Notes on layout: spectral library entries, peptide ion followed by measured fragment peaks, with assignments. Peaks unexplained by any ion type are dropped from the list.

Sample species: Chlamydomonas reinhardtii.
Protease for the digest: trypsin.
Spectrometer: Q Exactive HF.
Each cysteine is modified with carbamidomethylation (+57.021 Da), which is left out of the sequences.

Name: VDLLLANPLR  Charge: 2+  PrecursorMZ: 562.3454
175.119 (0.098) [y1];
215.104 (0.049) [b2];
328.188 (0.159) [b3];
385.259 (0.099) [y3];
570.328 (0.273) [y5];
683.417 (1.000) [y6]
Confidence: 99%

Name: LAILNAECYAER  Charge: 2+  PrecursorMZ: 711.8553
102.055 (0.011) [imm E];
136.076 (0.017) [imm Y];
175.119 (0.048) [y1];
185.128 (0.058) [b2];
228.135 (0.016) [int LN];
298.209 (0.040) [b3];
698.289 (0.209) [y5];
827.327 (0.174) [y6];
898.360 (0.347) [y7];
1012.411 (0.850) [y8];
1125.494 (1.000) [y9]
Confidence: 99%

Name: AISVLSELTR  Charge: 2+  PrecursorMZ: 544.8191
157.133 (0.075) [a2];
175.119 (0.080) [y1];
185.128 (0.032) [b2];
199.071 (0.038) [int SE-18];
201.124 (0.012) [int IS];
213.159 (0.012) [int VL];
217.082 (0.016) [int SE];
254.149 (0.043) [b3-18];
272.160 (0.025) [b3];
353.219 (0.033) [b4-18];
371.230 (0.034) [b4];
389.249 (0.023) [y3];
518.291 (0.032) [y4];
605.323 (0.231) [y5];
718.406 (0.467) [y6];
817.466 (0.064) [y7];
904.510 (1.000) [y8]
Confidence: 99%

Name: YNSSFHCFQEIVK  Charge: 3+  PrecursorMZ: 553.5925
102.056 (0.012) [imm E];
110.072 (0.070) [imm H];
120.081 (0.060) [imm F];
129.102 (0.093) [y1-18];
130.086 (0.063) [y1-17];
136.076 (0.672) [imm Y];
202.083 (0.026) [int NS];
246.181 (0.158) [y2];
250.119 (0.034) [a2];
257.139 (0.020) [int FH-28];
258.108 (0.028) [int QE];
261.087 (0.069) [b2-17];
276.133 (0.037) [int FQ];
278.114 (0.074) [b2];
285.133 (0.048) [int FH];
298.098 (0.044) [int HC];
359.265 (0.059) [y3];
371.192 (0.032) [int QEI];
405.176 (0.057) [int FQE];
445.167 (0.054) [int FHC];
459.202 (0.084) [int SSFH];
488.307 (0.075) [y4];
565.208 (0.181) [int CFQE];
599.335 (0.072) [y5-17];
763.434 (0.452) [y6];
923.463 (1.000) [y7];
1060.525 (0.964) [y8];
1381.655 (0.270) [y11];
1478.675 (0.164) [y12-17]
Confidence: 99%

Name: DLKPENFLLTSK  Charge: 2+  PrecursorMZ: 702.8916
129.102 (0.158) [y1-18];
147.113 (0.016) [y1];
201.123 (0.045) [a2];
234.145 (0.023) [y2];
335.193 (0.040) [y3];
341.145 (0.042) [int PEN];
448.274 (0.048) [y4];
479.257 (0.030) [b8^2];
488.211 (0.062) [int PENF];
524.788 (0.038) [y9^2];
588.834 (0.048) [y10^2];
601.294 (0.111) [int PENFL];
697.355 (0.064) [b6];
822.469 (0.073) [y7];
1048.568 (1.000) [y9]
Confidence: 99%